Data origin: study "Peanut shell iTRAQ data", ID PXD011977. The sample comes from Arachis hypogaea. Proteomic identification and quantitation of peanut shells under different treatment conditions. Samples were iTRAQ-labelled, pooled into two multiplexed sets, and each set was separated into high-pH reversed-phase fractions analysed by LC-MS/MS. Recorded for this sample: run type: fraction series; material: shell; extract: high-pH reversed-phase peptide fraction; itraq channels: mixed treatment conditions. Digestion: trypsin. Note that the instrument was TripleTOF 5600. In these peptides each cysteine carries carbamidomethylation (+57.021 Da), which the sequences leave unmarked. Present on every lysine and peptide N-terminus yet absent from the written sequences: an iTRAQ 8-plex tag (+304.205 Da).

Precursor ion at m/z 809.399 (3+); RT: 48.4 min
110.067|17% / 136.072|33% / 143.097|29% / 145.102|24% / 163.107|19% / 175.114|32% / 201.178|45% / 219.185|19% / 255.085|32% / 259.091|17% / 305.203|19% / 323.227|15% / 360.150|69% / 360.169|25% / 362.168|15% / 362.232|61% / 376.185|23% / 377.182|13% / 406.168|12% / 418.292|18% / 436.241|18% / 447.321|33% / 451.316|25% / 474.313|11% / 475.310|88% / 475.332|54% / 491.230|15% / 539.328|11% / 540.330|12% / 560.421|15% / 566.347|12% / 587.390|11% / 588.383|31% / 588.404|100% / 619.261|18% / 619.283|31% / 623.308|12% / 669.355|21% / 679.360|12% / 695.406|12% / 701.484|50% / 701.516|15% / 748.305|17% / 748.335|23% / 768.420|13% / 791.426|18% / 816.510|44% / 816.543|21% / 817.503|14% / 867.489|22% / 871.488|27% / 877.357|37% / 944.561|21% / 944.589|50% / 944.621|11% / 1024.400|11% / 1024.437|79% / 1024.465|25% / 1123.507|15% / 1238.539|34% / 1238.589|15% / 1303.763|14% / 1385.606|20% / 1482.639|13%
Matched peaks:
  377.182 y3 +SN(+0.98)R
  491.230 y4 +N
  619.283 y5 +Q
  748.335 y6 +E
  877.357 y7 +E
  1024.437 y8 +F
  1123.507 y9 +V
  1238.539 y10 +D
  1385.606 y11 +F
  1482.639 y12 +P
  362.232 b1 +G
  475.310 b2 +I
  588.404 b3 +I
  701.484 b4 +I
  816.510 b5 +D
  944.561 b6 +Q
  360.150 y3-NH3
  1024.465 y17-NH3 2+
  447.321 a2
  376.185 int(VFE)
Leading candidate: GIIIDQPFDVFEEQNSN(+0.98)R, 90%
Mods: deamidation on N17
Backbone bonds with an ion: 15 of 17
Source protein: Protein argonaute (Ahy_A07g031552, A0A445C479)
Residues whose order the peaks leave open: S16-R18